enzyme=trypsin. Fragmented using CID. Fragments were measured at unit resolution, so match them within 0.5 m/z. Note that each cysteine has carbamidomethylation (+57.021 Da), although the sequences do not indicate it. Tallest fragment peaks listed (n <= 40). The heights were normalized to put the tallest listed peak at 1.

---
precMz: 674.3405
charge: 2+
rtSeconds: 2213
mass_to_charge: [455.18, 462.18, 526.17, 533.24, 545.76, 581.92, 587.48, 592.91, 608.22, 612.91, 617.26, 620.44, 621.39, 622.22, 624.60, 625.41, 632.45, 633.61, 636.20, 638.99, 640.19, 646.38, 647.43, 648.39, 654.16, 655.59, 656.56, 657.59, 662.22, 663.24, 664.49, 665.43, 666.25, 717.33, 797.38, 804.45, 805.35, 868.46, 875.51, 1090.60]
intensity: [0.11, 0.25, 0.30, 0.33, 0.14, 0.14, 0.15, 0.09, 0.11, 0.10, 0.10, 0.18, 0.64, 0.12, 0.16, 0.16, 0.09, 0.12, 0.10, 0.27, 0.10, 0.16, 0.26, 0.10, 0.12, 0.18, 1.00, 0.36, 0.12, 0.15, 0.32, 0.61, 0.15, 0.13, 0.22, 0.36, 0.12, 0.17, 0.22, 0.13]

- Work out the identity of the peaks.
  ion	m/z
y4	462.18
y5 +A	533.24
y6 +L	646.38
y7 +A	717.33
y8 +S	804.45
y9 +A	875.51
y11 +SQ	1090.60
y11++	545.76
b4-H2O	455.18
b5-H2O	526.17
b8-H2O	797.38
b9-H2O	868.46
precursor-H2O++	665.43
y8 isotope	805.35

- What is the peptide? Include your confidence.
  EQSQASALASIDK
Probability correct: 0.99

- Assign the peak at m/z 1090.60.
  The peak at m/z 1090.60 is the ion y11, which here means the last 11 residues (SQASALASIDK), charge 1+.

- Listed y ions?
  y4, y5, y6, y7, y8, y9 and y11.